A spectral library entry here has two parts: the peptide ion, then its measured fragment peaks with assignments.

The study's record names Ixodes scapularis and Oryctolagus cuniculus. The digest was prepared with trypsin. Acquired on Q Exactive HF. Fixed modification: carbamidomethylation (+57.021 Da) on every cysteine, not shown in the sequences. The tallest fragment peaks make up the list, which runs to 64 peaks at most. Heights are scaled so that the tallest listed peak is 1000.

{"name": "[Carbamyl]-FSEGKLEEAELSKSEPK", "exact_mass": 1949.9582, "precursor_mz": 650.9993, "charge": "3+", "Mz": [136.077,144.064,147.114,163.088,177.113,183.151,186.125,191.083,201.089,207.114,214.120,216.136,226.157,228.172,232.143,235.109,244.167,260.105,265.139,278.116,313.189,328.168,346.139,355.072,355.198,394.732,399.206,432.212,460.244,494.770,545.301,557.299,587.640,588.338,618.288,635.392,636.664,644.329,645.328,657.354,675.372,680.356,731.370,745.384,757.382,772.918,773.407,788.458,832.908,837.442,844.409,872.442,873.445,880.958,917.499,973.456,988.539,1072.556,1086.572,1117.574,1120.518,1201.562,1246.625,1359.714], "ab": [178,89,176,480,192,75,233,214,65,108,97,98,246,91,135,121,1000,70,110,79,82,82,67,479,76,116,102,102,190,82,111,66,75,146,218,91,242,91,123,68,517,106,73,79,83,263,222,353,69,106,71,99,149,293,160,116,177,69,65,119,68,75,101,66], "assignment": ["","","y(1)","a(1)","","","internal-GK","b(1)","internal-EA","","","internal-SK","y(2)-18","","","","y(2)","b(2)-18","","b(2)","","","","","y(3)-18","y(7)^2","","internal-SKSE","y(4)","y(9)^2","","","y(16)^3","y(5)","","","","","prec-17^3","","y(6)","y(12)^2","","","","y(14)^2","","y(7)","","y(15)^2","","y(16)-17^2","","y(16)^2","y(8)","","y(9)","","","y(10)","","","y(11)","y(12)"]}
Certainty: 90%